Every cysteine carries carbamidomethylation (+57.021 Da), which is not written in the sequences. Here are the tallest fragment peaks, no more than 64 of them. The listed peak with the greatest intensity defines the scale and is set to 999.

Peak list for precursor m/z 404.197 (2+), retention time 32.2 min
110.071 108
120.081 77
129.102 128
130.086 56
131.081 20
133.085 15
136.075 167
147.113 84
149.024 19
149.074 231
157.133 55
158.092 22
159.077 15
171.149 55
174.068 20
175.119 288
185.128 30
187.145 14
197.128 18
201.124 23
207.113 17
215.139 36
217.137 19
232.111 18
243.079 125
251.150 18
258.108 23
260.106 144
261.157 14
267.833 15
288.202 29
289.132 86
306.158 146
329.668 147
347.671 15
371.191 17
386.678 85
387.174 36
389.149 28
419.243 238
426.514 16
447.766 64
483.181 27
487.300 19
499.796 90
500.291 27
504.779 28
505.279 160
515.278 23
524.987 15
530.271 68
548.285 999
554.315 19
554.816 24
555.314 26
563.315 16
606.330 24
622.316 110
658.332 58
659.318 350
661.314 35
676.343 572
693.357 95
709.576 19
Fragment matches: y1 +R at 175.119, y2 +M at 306.158, y3 +I at 419.243, y4 +E at 548.285, y5 +Q at 676.343, b2 +MQ at 260.106, b3 +E at 389.149, y1-NH3 at 158.092, y2-NH3 at 289.132, y4-H2O at 530.271, y5-H2O at 658.332, y5-NH3 at 659.318, y5-H2O^2 at 329.668, b2-NH3 at 243.079, a2 at 232.111, internal QE at 258.108, internal QEI at 371.191
Putative peptide: MQEIMR
Probability: 0.99
Modifications: none | Elemental formula: C32H58N10O10S2 | Intensity explained: 60% | Protein: Inositol 1,4,5-trisphosphate-gated calcium channel ITPR1 (ITPR1, Q14643) | Residues: 1240-1245

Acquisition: The material is from Homo sapiens. Protein cleavage by trypsin. Fragmented using HCD.